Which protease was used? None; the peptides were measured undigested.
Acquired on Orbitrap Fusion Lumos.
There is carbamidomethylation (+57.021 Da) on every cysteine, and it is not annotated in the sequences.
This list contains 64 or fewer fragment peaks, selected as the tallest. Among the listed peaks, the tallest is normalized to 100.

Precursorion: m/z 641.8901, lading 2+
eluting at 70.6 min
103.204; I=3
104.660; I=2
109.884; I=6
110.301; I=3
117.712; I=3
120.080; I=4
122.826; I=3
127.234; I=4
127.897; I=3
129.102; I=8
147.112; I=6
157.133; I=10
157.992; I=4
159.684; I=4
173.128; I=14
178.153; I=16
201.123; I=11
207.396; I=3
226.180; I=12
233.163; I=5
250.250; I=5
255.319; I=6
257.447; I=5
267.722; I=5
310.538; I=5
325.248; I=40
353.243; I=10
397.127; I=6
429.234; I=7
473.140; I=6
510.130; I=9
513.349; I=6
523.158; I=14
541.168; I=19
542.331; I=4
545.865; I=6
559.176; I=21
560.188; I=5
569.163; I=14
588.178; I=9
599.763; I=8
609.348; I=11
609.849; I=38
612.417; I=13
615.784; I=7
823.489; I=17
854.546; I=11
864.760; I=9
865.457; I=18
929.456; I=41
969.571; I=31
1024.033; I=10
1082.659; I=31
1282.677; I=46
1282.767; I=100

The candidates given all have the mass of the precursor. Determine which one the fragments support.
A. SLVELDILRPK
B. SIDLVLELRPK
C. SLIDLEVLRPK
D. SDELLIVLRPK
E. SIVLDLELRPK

Which one? C, SLIDLEVLRPK. Matched b and y ions: 6 for A, 6 for B, 8 for C, 3 for D and 4 for E.

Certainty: 0.99
Annotated peaks: [(147.11, "y1"), (513.35, "y4"), (612.42, "y5"), (854.55, "y7"), (969.57, "y8"), (1082.66, "y9"), (201.12, "b2"), (429.23, "b4"), (129.10, "y1-H2O"), (173.13, "a2"), (1282.77, "precursor")]